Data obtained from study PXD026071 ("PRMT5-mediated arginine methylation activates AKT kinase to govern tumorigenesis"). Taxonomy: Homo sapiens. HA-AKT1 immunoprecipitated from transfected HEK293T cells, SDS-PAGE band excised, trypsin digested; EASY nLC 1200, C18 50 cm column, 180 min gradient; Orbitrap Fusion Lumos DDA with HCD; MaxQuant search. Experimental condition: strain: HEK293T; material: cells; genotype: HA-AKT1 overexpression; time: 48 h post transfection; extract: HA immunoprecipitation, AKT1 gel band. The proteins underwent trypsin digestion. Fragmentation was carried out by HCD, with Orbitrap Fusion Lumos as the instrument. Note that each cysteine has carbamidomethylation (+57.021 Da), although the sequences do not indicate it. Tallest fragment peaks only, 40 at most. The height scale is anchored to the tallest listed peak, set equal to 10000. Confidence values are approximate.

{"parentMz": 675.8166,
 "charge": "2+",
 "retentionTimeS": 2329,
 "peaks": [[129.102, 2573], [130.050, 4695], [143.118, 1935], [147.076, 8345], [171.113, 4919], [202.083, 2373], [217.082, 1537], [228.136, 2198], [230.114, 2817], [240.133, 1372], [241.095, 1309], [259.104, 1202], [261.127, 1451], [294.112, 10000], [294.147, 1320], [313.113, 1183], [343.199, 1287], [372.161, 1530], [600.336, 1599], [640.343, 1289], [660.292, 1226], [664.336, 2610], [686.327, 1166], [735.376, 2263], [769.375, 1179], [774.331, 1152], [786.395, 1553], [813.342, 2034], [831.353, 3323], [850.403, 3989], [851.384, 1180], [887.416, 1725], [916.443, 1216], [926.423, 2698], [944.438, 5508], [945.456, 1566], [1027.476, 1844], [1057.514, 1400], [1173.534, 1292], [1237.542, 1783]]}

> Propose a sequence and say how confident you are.
LGGGSEDAKEIM[Oxidation]Q
Chance of being right: 0.99

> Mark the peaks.
ion	m/z
y1-NH3	130.050
a2	143.118
y1	147.076
b2	171.113
GGS internal	202.083
SE internal	217.082
b3	228.136
y2-CH4SO	230.114
GGGS internal	259.104
IM[Oxidation] internal	261.127
y2	294.112
y3-CH4SO	343.199
y5-CH4SO	600.336
y5	664.336
y6	735.376
y7	850.403
a10	916.443
b10-H2O	926.423
b10	944.438
b11	1057.514
y12	1237.542

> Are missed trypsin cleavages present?
1, after K9.